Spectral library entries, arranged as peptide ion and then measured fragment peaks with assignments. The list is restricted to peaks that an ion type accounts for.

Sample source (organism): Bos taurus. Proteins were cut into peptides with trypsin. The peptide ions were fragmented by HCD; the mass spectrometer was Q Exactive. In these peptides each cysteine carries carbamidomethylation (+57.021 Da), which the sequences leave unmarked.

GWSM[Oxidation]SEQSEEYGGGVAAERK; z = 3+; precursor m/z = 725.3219
147.113;11 y(1)
216.114;66 a(2)
235.074;17 int. SM[Oxidation]
244.108;85 b(2)
303.214;13 y(2)
422.734;21 y(9) 2+
503.292;14 y(4)
574.332;32 y(5)
676.820;16 y(13) 2+
740.852;18 y(14) 2+
787.438;24 y(8)
805.372;22 y(15) 2+
840.381;14 y(16)-NH3 2+
844.460;36 y(9)
848.895;72 y(16) 2+
933.926;48 y(18)-CH4SO 2+
965.925;100 y(18) 2+
1007.523;25 y(10)
1136.565;14 y(11)
Reliability: very high

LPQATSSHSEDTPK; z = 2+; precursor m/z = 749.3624
183.149;20 a(2)
211.145;19 b(2)
244.165;33 y(2)
345.214;27 y(3)
635.782;17 y(12)-NH3 2+
692.823;100 y(13) 2+
740.355;55 prec-H2O 2+
740.842;27 prec-NH3 2+
987.432;22 y(9)
1088.480;38 y(10)
1159.523;22 y(11)
Reliability: very high